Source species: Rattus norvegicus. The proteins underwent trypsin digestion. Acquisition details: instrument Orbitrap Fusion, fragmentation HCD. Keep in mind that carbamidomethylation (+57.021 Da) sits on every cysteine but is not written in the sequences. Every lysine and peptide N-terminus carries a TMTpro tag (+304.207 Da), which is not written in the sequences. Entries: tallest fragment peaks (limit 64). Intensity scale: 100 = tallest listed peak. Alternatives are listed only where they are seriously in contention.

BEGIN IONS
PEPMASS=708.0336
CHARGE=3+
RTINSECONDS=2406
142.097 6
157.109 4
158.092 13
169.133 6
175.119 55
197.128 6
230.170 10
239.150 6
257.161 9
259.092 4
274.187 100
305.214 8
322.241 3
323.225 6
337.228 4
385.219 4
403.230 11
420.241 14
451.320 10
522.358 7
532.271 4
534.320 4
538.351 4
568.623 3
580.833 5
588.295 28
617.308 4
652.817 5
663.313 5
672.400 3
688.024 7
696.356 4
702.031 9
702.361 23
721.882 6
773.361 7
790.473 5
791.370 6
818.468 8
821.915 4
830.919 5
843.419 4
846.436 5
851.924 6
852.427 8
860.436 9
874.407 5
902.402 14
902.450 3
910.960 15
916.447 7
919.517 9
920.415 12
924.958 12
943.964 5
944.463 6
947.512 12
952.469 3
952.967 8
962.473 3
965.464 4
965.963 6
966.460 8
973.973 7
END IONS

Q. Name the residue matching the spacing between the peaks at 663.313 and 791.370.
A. Observed difference: 128.057. Matching residue: glutamine (Q). Residue mass: 128.059.

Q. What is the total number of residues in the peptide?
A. A total of 14 residues.

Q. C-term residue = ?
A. R (arginine).

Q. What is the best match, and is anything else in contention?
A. DRLEEVREQMEEVR 99%

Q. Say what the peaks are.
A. {"y1-H2O": 157.109, "y1-NH3": 158.092, "y1": 175.119, "y2-NH3": 257.161, "internal EE": 259.092, "y2": 274.187, "tag ion": 305.214, "y3-H2O": 385.219, "y3": 403.230, "b1": 420.241, "y4": 532.271, "y9^2": 588.295, "y10^2": 652.817, "y5": 663.313, "b3-NH3": 672.400, "parent-H2O^3": 702.031, "parent-NH3^3": 702.361, "b9-NH3^2": 721.882, "y6-H2O": 773.361, "a4": 790.473, "y6": 791.370, "b4": 818.468, "y13-NH3^2": 843.419, "y13^2": 851.924, "y13^2+i": 852.427, "b11^2": 860.436, "y7-H2O": 902.402, "b12-NH3^2": 916.447, "a5": 919.517, "y7": 920.415, "b12^2": 924.958, "b5": 947.512}

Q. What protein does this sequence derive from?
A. Apolipoprotein E (Apoe, P02650), residues 237 to 250; the same sequence is also encoded elsewhere (other genes: 1).